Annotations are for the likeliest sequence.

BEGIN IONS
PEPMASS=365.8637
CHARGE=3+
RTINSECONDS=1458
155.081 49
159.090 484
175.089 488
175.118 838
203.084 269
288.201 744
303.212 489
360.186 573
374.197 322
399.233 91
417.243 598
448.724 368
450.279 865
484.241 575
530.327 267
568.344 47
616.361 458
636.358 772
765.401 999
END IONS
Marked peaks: 175.118 = y1 +R | 303.212 = y2 +K | 450.279 = y3 +F | 636.358 = y4 +W | 765.401 = y5 +E | 448.724 = y6^2+ +M | 484.241 = y7^2+ +A | 374.197 = y5-18^2+ | 360.186 = precursor-17^3+ | 175.089 = internal AM-28 | 203.084 = internal AM | 159.090 = immonium W
Likeliest peptide: KAMEWFKR (99%)
Chemical formula: C51H78N14O11S
Precursor mass error: -0.2 ppm
Explained intensity: 76%
Bond coverage: 7 of 7

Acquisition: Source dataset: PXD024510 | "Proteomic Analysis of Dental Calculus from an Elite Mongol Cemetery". The sample: organism: Homo sapiens; material: dental calculus (archaeological); extract: SP3 protein extraction, trypsin digest. The peptides result from digestion with trypsin. Instrument = Q Exactive.